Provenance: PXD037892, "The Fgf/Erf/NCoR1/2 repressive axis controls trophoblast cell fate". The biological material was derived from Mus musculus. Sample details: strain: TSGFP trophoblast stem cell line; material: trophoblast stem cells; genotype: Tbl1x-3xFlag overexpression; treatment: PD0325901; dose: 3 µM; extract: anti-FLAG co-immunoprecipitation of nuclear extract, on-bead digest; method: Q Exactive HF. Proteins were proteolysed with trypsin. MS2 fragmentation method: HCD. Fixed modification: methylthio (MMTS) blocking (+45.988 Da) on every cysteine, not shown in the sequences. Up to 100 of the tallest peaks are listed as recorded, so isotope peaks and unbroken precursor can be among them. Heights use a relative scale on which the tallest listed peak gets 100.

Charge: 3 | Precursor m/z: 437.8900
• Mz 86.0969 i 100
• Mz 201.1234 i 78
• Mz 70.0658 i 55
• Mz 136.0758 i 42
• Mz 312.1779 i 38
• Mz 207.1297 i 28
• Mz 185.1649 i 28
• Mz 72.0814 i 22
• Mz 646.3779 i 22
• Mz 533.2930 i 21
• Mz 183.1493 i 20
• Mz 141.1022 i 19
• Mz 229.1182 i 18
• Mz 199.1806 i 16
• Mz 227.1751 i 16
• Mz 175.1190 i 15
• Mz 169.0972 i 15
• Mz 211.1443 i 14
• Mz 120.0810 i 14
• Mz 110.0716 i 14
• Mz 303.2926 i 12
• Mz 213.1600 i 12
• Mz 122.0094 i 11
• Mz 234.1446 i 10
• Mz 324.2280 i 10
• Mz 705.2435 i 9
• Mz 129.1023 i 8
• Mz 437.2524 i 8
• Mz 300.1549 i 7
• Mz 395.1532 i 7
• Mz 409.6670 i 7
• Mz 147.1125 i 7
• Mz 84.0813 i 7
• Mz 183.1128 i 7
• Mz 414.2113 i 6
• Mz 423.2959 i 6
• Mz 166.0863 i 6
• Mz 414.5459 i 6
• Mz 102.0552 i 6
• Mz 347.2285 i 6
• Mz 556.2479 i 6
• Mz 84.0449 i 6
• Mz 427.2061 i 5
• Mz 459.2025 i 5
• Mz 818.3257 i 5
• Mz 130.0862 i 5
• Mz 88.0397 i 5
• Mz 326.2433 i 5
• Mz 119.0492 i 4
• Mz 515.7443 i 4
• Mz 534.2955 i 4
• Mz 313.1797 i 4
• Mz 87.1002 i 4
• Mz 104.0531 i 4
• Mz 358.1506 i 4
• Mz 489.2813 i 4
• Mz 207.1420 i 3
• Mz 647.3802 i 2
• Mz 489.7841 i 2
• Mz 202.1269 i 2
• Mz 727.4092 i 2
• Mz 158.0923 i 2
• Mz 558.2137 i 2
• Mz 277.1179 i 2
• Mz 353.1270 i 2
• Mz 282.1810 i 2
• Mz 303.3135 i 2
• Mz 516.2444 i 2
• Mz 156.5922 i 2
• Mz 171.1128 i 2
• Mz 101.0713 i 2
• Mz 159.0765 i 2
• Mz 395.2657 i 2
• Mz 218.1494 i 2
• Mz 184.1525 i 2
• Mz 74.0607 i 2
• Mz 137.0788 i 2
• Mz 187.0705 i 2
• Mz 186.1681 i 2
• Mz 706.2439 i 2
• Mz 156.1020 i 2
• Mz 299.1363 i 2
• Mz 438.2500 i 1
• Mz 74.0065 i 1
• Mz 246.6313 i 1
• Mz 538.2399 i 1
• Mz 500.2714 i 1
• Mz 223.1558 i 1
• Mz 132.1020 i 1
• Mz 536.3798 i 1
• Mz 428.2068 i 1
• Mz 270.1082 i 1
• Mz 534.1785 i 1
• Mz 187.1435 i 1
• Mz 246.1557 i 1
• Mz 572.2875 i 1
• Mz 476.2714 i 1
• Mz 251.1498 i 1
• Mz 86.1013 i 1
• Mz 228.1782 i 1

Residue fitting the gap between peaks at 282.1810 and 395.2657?
Taking the difference yields 113.0847, in agreement with leucine or isoleucine (L/I), residue mass 113.0841.

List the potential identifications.
* APLLVLCEDHR 99%

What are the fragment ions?
imm L/I = 86.0969; imm P = 70.0658; y2 = 312.1779; imm V = 72.0814; a2 = 141.1022; y1 = 175.1190; b2 = 169.0972; imm H = 110.0716; PLL internal = 324.2280; y5 = 705.2435; y6 2+ = 409.6670; y10 3+ = 414.2113; PLLV internal = 423.2959; y10 3+ isotope = 414.5459; imm E = 102.0552; y4 = 556.2479; imm E-H2O = 84.0449; y3 = 427.2061; y7 2+ = 459.2025; y6 = 818.3257; imm D = 88.0397; LLV internal = 326.2433; y8 2+ = 515.7443; y2 isotope = 313.1797; imm L/I isotope = 87.1002; y1-NH3 = 158.0923; y5 2+ = 353.1270; b3 = 282.1810; y8 2+ isotope = 516.2444; y2 2+ = 156.5922; b4 = 395.2657; y5 isotope = 706.2439; y4-H2O = 538.2399; PLLVL internal = 536.3798; y3 isotope = 428.2068; y9 2+ = 572.2875